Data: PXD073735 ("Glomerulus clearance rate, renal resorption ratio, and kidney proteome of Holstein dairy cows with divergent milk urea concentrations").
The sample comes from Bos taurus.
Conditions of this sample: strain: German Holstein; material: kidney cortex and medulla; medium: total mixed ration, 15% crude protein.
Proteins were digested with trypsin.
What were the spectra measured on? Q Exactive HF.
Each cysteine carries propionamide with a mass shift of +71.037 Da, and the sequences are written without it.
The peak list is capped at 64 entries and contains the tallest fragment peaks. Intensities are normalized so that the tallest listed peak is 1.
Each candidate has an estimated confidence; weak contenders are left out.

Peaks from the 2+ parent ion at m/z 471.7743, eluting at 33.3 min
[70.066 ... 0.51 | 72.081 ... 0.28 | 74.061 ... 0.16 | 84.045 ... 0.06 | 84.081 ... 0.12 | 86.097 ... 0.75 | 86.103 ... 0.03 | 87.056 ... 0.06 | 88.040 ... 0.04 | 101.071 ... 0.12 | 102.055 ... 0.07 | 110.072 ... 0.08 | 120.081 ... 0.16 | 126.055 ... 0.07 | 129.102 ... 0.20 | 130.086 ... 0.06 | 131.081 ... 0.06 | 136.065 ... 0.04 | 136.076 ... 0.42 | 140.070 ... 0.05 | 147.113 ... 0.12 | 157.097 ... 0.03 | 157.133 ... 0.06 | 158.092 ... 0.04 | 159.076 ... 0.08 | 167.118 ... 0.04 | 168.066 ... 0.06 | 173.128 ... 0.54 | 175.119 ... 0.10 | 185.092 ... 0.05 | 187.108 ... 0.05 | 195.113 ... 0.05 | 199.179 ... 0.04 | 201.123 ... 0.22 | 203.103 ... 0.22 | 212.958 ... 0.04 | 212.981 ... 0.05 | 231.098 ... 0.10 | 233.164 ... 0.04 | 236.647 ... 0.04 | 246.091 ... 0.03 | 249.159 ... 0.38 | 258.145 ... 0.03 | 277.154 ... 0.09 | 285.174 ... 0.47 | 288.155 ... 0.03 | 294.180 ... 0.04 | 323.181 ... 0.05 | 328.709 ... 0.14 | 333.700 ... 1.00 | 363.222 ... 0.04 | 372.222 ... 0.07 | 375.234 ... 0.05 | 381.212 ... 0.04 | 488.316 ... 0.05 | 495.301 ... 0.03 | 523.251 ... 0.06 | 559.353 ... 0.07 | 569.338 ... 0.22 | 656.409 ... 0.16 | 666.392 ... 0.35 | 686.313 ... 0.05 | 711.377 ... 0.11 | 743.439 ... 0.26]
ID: YLPPPSIR (prob. 0.95)
Molecular formula: C45H71N11O11
Share of listed intensity explained: 50%
Bond coverage: 5 of 7
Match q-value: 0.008
From protein: Serine palmitoyltransferase 1 (SPTLC1, Q3MHG1)
Protein positions: 438-445
Precursor neutral mass: 941.534 Da
Residues whose order the peaks leave open: Y1-L2, S6-I7
Ions assigned: {"imm. P": 70.066, "imm. L/I": 86.097, "imm. Y": 136.076, "int. PS-CO": 157.097, "y1-NH3": 158.092, "int. PP-CO": 167.118, "y1": 175.119, "int. PS": 185.092, "int. PP": 195.113, "y4++": 236.647, "a2": 249.159, "b2": 277.154, "y5++": 285.174, "y6++": 333.700, "y3": 375.234, "y5": 569.338, "y6": 666.392}
Looks chimeric with: TVSPALISR (2+), giving b2 201.123, b3 288.155, y4 488.316, y5 559.353, y6 656.409, y7 743.439